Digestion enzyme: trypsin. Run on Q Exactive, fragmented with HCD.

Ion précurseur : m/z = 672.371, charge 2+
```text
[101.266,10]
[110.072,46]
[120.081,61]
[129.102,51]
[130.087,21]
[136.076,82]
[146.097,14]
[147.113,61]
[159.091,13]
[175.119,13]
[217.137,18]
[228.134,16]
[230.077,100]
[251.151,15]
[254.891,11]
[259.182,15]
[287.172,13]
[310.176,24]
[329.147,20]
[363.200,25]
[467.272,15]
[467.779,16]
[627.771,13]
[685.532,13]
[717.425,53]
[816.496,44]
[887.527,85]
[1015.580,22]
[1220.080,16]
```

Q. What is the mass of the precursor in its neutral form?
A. 1342.727 Da; that is (m/z − 1.00728) times 2.

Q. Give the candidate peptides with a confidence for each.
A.
  DNVQAVQLLSTR (very strong, 99%)

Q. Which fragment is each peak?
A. [(175.12, "y1"), (230.08, "b2"), (329.15, "b3"), (363.20, "y3"), (717.43, "y6"), (816.50, "y7"), (887.53, "y8"), (1015.58, "y9")]

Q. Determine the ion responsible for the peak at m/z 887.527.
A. The peak at m/z 887.527 is assigned to y8, which represents the last 8 residues (AVQLLSTR), charge 1+.